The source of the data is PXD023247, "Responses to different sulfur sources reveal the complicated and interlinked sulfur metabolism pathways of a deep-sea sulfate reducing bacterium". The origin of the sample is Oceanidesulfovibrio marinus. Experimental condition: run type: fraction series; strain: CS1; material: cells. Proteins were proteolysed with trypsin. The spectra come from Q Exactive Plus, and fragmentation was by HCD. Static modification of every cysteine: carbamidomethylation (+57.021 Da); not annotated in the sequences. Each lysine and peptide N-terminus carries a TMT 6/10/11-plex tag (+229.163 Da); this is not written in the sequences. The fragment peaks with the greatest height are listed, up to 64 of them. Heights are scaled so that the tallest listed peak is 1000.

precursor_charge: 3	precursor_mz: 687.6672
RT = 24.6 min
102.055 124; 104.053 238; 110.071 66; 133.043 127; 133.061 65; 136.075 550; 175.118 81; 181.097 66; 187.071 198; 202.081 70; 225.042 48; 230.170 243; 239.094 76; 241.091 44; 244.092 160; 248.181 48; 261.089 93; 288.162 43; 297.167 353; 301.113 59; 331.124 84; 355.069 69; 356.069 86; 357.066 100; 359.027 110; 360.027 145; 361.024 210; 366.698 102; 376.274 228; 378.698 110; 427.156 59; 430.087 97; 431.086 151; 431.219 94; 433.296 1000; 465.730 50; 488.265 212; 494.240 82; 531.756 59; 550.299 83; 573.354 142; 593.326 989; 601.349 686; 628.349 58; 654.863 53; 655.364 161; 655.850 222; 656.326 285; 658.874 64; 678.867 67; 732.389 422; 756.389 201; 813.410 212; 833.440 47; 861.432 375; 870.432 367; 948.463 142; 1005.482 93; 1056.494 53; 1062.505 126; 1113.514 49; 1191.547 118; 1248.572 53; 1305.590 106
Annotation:
- 376.274: y1
- 433.296: y2
- 593.326: y3
- 297.167: y3^2+
- 756.389: y4
- 378.698: y4^2+
- 813.410: y5
- 870.432: y6
- 1056.494: y8
- 1113.514: y9
- 488.265: b3
- 601.349: b4
- 732.389: b5
- 861.432: b6
- 948.463: b7
- 1005.482: b8
- 1062.505: b9
- 1191.547: b10
- 1248.572: b11
- 1305.590: b12
- 573.354: a4
- 833.440: a6
- 187.071: internal GE
- 202.081: internal SN
- 244.092: internal GGE
- 261.089: internal ME
- 301.113: internal GGEG
- 331.124: internal ESGG
- 102.055: imm(E)
- 104.053: imm(M)
- 133.043: imm(C(cam))
- 136.075: imm(Y)
- 230.170: whole tag
Ranked matches: {"GSNIMESGGEGGYCGK": 0.99}
PTMs: only the fixed ones | Molecular formula: C79[13C]8H139N21[15N]2O30S2 | Backbone bonds with an ion: 13 of 15 | Measured neutral mass: 2059.980 Da | Peptide ends: one end was not made by the enzyme | Residues whose order the peaks leave open: G1-N3